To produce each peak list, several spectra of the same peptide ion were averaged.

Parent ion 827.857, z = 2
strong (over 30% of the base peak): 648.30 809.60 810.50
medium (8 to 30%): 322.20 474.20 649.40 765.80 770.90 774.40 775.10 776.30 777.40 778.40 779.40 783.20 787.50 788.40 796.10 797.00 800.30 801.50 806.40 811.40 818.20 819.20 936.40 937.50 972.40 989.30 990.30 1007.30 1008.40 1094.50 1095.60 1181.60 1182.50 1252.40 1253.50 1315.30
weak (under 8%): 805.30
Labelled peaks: y5 at 648.30, b9 at 1007.30, y10 at 1181.60, y5 13C at 649.40, y9 at 1094.50, b9-H2O at 989.30, y7 at 936.40, y10 13C at 1182.50, y11 at 1252.40, b4 at 474.20, y9 13C at 1095.60, y7 13C at 937.50, y2 at 322.20, y11 13C at 1253.50, y13++ at 770.90, b9 13C at 1008.40
Top candidate: NC[+57.0215]QASGTC[+57.0215]QPTQFR
Est. probability: 99%
Modified residues: carbamidomethylation on C2 and carbamidomethylation on C8; Monoisotopic mass: 1653.6988 Da; Matched intensity: 46%; Backbone bonds with an ion: 7 of 13; Protein: Low-density lipoprotein receptor-related protein 2 (Lrp2, P98158); Protein's organism: Rattus norvegicus

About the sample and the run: The sample was obtained from Rattus norvegicus. Fragment ions were generated by CID. Expect fragment mass errors of up to 0.5 m/z.